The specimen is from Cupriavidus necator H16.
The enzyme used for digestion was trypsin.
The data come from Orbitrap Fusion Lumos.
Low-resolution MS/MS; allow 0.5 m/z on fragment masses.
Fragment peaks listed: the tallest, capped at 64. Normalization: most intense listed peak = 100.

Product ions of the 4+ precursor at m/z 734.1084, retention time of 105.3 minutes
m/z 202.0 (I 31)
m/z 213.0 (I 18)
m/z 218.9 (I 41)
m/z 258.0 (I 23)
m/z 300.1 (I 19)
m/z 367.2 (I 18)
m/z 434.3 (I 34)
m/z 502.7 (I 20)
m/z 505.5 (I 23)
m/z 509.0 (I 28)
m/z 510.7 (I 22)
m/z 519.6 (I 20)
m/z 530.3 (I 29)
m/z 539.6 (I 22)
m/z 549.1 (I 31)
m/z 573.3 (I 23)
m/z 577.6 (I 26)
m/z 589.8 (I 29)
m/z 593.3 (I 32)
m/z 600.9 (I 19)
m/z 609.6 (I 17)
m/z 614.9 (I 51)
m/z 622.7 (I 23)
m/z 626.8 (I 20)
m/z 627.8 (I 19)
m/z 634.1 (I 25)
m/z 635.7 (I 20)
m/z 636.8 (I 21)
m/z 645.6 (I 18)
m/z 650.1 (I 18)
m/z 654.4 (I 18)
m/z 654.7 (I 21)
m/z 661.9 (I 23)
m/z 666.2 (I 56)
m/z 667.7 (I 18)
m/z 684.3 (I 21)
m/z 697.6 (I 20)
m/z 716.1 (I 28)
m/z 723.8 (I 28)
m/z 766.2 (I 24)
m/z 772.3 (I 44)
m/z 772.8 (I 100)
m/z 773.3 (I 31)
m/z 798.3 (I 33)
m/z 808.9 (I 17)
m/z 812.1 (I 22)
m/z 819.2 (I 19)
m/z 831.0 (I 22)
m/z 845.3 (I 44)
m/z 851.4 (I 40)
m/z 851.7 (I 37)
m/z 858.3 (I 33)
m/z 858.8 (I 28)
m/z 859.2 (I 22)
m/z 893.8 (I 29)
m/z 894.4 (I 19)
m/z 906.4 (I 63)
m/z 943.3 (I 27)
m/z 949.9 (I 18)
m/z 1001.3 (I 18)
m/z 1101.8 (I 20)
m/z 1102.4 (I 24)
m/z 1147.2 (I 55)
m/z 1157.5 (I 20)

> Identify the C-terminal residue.
Residue: arginine (R).

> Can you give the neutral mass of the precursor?
Taking the proton mass 1.00728 off the m/z and then multiplying by 4 gives 2932.404 Da.

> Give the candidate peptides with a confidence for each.
AM[Oxidation]YPDHPYGVAATPDSVASITRDDIVR 0.99

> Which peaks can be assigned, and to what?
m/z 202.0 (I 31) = unknown
m/z 213.0 (I 18) = unknown
m/z 218.9 (I 41) = b2
m/z 258.0 (I 23) = unknown
m/z 300.1 (I 19) = unknown
m/z 367.2 (I 18) = unknown
m/z 434.3 (I 34) = unknown
m/z 502.7 (I 20) = unknown
m/z 505.5 (I 23) = unknown
m/z 509.0 (I 28) = unknown
m/z 510.7 (I 22) = unknown
m/z 519.6 (I 20) = unknown
m/z 530.3 (I 29) = unknown
m/z 539.6 (I 22) = unknown
m/z 549.1 (I 31) = y15³⁺
m/z 573.3 (I 23) = y10²⁺
m/z 577.6 (I 26) = unknown
m/z 589.8 (I 29) = unknown
m/z 593.3 (I 32) = unknown
m/z 600.9 (I 19) = unknown
m/z 609.6 (I 17) = b11²⁺
m/z 614.9 (I 51) = unknown
m/z 622.7 (I 23) = unknown
m/z 626.8 (I 20) = unknown
m/z 627.8 (I 19) = unknown
m/z 634.1 (I 25) = unknown
m/z 635.7 (I 20) = unknown
m/z 636.8 (I 21) = unknown
m/z 645.6 (I 18) = unknown
m/z 650.1 (I 18) = unknown
m/z 654.4 (I 18) = unknown
m/z 654.7 (I 21) = unknown
m/z 661.9 (I 23) = unknown
m/z 666.2 (I 56) = y12²⁺
m/z 667.7 (I 18) = unknown
m/z 684.3 (I 21) = unknown
m/z 697.6 (I 20) = unknown
m/z 716.1 (I 28) = unknown
m/z 723.8 (I 28) = y13²⁺
m/z 766.2 (I 24) = unknown
m/z 772.3 (I 44) = unknown
m/z 772.8 (I 100) = y14²⁺
m/z 773.3 (I 31) = unknown
m/z 798.3 (I 33) = unknown
m/z 808.9 (I 17) = unknown
m/z 812.1 (I 22) = unknown
m/z 819.2 (I 19) = y23³⁺
m/z 831.0 (I 22) = unknown
m/z 845.3 (I 44) = b16²⁺
m/z 851.4 (I 40) = y24³⁺
m/z 851.7 (I 37) = unknown
m/z 858.3 (I 33) = y16²⁺
m/z 858.8 (I 28) = unknown
m/z 859.2 (I 22) = unknown
m/z 893.8 (I 29) = y17²⁺
m/z 894.4 (I 19) = unknown
m/z 906.4 (I 63) = unknown
m/z 943.3 (I 27) = y18²⁺
m/z 949.9 (I 18) = unknown
m/z 1001.3 (I 18) = unknown
m/z 1101.8 (I 20) = unknown
m/z 1102.4 (I 24) = y21²⁺
m/z 1147.2 (I 55) = b10
m/z 1157.5 (I 20) = unknown

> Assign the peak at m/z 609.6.
The peak at m/z 609.6 is the ion b11²⁺, which here means the first 11 residues (AMYPDHPYGVA), charge 2+.

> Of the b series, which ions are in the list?
b2, b10, b11 and b16.